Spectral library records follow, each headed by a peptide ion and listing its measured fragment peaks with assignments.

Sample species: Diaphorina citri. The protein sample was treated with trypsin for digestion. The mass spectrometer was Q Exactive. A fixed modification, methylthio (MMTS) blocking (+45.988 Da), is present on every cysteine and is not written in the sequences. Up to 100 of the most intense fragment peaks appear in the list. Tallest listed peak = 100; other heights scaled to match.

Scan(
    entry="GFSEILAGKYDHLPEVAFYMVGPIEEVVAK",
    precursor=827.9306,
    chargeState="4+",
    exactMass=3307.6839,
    peaks=[(227.102, 12, "PE internal"), (229.118, 5, "EV internal"), (240.170, 5), (243.134, 5, "EI internal"), (259.092, 7, "EE internal"), (267.116, 6, "YM-CO internal"), (268.166, 5, "GPI internal"), (274.118, 5, "b3-H2O"), (292.129, 5, "b3"), (295.111, 5, "YM internal"), (312.155, 5, "SEI-H2O internal"), (317.218, 13, "y3"), (326.171, 18, "PEV internal"), (330.166, 6, "SEI internal"), (340.186, 10, "LPE internal"), (358.160, 8, "EEV internal"), (397.208, 18, "PEVA internal"), (403.162, 15, "b4-H2O"), (416.286, 10, "y4"), (421.170, 13, "b4"), (442.758, 43, "y8(2+)"), (469.232, 13, "PIEE internal"), (471.272, 13, "y9(2+)"), (471.767, 9), (489.235, 5), (506.262, 12, "a5"), (516.247, 8, "b5-H2O"), (520.805, 5, "y10(2+)"), (526.249, 5), (534.256, 20, "b5"), (544.274, 7, "PEVAF internal"), (545.334, 13, "y5"), (568.296, 17, "PIEEV internal"), (605.294, 7), (607.309, 5), (619.344, 7, "a6"), (625.320, 12), (629.333, 5, "b6-H2O"), (639.363, 4), (647.338, 15, "b6"), (656.359, 6, "y6-H2O"), (667.368, 6, "PIEEVV internal"), (674.371, 38, "y6"), (679.354, 6), (691.383, 4), (696.383, 5), (706.369, 5), (714.364, 5), (716.373, 9, "b13(2+)"), (718.379, 15, "b7"), (724.388, 12), (738.402, 5), (785.393, 9), (787.459, 20, "y7"), (795.425, 7), (830.419, 9), (864.955, 7), (878.948, 16, "b16(2+)"), (879.453, 19, "b16(2+)+i"), (884.509, 71, "y8"), (898.473, 7), (900.471, 4), (905.954, 4, "b17-NH3(2+)"), (914.468, 48, "b17(2+)"), (941.530, 100, "y9"), (974.011, 12), (974.506, 17), (988.007, 29, "b18(2+)"), (988.504, 55, "b18(2+)+i"), (1040.598, 30, "y10"), (1055.546, 5, "y19-H2O(2+)"), (1056.035, 11, "y19-NH3(2+)"), (1069.530, 20, "b19(2+)"), (1070.035, 40, "b19(2+)+i"), (1110.558, 12), (1135.564, 13), (1136.049, 10), (1171.644, 12, "y11"), (1181.594, 11, "b11"), (1257.623, 11), (1258.626, 11), (1259.647, 5), (1294.670, 6), (1318.663, 6, "b12"), (1328.669, 8), (1329.678, 10), (1414.742, 5), (1420.698, 12), (1431.731, 23, "b13"), (1434.751, 4), (1441.746, 7), (1442.762, 8), (1491.724, 10), (1492.712, 12), (1552.726, 9), (1553.770, 4), (1604.803, 7), (1606.807, 8), (1623.751, 5), (1736.850, 4)]
)
P(correct): 99%

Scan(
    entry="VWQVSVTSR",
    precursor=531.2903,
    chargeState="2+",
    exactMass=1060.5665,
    peaks=[(79.715, 13), (84.045, 24, "immonium Q-NH3"), (84.081, 49), (86.097, 85), (101.071, 29, "immonium Q"), (120.081, 36), (127.086, 91), (129.102, 78), (130.086, 17), (132.080, 27), (134.338, 14), (134.818, 12), (136.075, 13), (147.113, 22), (159.092, 39, "immonium W"), (170.060, 28), (175.120, 20, "y1"), (187.086, 50), (243.624, 15), (258.159, 48, "a2"), (286.154, 45, "b2"), (323.757, 17), (414.213, 22, "b3"), (462.262, 18, "y4"), (479.557, 17), (549.298, 60, "y5"), (648.367, 83, "y6"), (672.746, 18), (776.428, 100, "y7"), (833.414, 16), (857.308, 16)]
)
P(correct): 99%

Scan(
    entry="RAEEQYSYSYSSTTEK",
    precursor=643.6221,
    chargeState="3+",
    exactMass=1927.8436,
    peaks=[(135.613, 2), (136.076, 100, "immonium Y"), (144.220, 2), (147.113, 7, "y1"), (167.741, 3), (178.085, 4), (189.089, 3), (223.107, 26, "YS-CO internal"), (228.145, 7, "b2"), (240.134, 3), (251.103, 13, "YS internal"), (258.144, 6, "y2-H2O"), (284.370, 4), (307.648, 5, "b5(2+)"), (320.123, 8), (357.187, 8, "b3"), (357.664, 4), (377.205, 10, "y3"), (423.690, 6, "b7-H2O(2+)"), (432.694, 6, "b7(2+)"), (478.250, 7, "y4"), (486.231, 23, "b4"), (503.257, 16), (505.220, 5, "b8-H2O(2+)"), (565.284, 15, "y5"), (586.294, 9, "a5"), (614.290, 49, "b5"), (652.314, 29, "y6"), (749.355, 14, "a6"), (777.354, 19, "b6"), (815.380, 20, "y7"), (836.392, 5, "a7"), (846.378, 17, "b7-H2O"), (848.362, 5), (864.383, 21, "b7"), (902.407, 30, "y8"), (903.422, 18), (999.453, 7, "a8"), (1027.457, 6, "b8"), (1028.445, 9), (1065.467, 9, "y9"), (1075.241, 6), (1096.463, 7, "b9-H2O"), (1152.514, 8, "y10")]
)
P(correct): 99%